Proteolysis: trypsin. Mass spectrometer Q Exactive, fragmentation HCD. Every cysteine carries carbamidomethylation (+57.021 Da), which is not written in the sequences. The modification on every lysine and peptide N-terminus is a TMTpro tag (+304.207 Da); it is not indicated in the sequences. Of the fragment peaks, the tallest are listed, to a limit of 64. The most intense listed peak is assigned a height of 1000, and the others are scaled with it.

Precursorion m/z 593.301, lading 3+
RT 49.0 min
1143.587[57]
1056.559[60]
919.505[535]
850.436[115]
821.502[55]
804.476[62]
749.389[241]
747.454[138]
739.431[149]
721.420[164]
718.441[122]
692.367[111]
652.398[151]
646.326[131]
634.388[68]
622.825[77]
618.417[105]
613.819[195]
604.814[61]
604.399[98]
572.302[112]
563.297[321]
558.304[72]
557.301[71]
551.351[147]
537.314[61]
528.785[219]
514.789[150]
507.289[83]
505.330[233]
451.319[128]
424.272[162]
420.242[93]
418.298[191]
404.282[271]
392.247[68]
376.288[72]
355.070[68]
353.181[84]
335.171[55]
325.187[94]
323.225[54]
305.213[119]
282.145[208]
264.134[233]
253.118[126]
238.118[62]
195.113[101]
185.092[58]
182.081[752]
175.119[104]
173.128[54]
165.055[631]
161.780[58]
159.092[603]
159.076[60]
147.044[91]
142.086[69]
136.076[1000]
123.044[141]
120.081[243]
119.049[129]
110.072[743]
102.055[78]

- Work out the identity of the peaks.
  y1	182.081
y2	253.118
b1	418.298
b2	505.330
b3	618.417
b4	747.454
b5	804.476
b6	919.505
b7	1056.559
b7++	528.785
b8	1143.587
b8++	572.302
b9++	622.825
b8-H2O++	563.297
b9-H2O++	613.819
internal-SA	159.076
internal-PS	185.092
internal-PP	195.113
internal-PPS-H2O	264.134
internal-PPS	282.145
internal-PPSA	353.181
E immonium	102.055
H immonium	110.072
Y immonium	136.076
intact tag	305.213

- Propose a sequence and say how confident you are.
  #1 LSLEGDHSTPPSAY (99%)